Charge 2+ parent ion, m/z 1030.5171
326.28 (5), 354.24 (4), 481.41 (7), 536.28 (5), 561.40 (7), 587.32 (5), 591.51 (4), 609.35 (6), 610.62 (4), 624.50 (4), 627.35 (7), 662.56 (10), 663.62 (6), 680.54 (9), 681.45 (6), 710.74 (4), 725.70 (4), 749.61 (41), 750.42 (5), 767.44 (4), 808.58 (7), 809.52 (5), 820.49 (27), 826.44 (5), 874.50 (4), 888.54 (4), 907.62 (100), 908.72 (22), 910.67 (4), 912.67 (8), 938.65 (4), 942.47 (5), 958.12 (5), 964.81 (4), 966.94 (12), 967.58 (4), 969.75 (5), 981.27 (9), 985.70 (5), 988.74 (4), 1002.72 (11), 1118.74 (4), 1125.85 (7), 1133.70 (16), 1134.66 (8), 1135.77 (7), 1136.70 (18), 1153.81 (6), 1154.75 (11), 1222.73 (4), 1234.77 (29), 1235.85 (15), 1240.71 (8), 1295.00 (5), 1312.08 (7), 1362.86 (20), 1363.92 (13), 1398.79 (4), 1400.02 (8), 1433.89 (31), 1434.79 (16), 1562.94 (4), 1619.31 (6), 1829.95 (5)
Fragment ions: {"354.24": "b5-NH3", "481.41": "b7-H2O", "561.40": "y5", "609.35": "b8-H2O", "627.35": "b8", "662.56": "y6", "663.62": "y6 13C", "680.54": "b9-H2O", "749.61": "y7", "750.42": "y7 13C", "808.58": "b10-H2O", "820.49": "y8", "826.44": "b10", "907.62": "y9", "908.72": "y9 13C", "910.67": "b11-NH3", "966.94": "y20²⁺", "1133.70": "y11", "1134.66": "y11 13C", "1136.70": "b13-NH3", "1153.81": "b13", "1222.73": "b14-H2O", "1234.77": "y12", "1235.85": "y12 13C", "1240.71": "b14", "1362.86": "y13", "1363.92": "y13 13C", "1398.79": "b16", "1433.89": "y14", "1434.79": "y14 13C"}
Sequences that fit:
* GAGQGAGQAQTLISASTSLEGR: near certain
Chemical formula: C83H142N28O33 | Calculated mass: 2059.0294 Da | Cleavages seen: 10 of 21 | Protein match: Period circadian protein (per, P07663) | Protein's organism: Drosophila melanogaster

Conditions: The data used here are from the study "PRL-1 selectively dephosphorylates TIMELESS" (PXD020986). Taxonomy: Drosophila melanogaster. The sample: strain: S2; material: cells, immunoprecipitated gel band. The proteins had been digested by trypsin. Setup: LTQ Orbitrap Elite, CID. Fragment masses are of low resolution, good to about 0.5 m/z.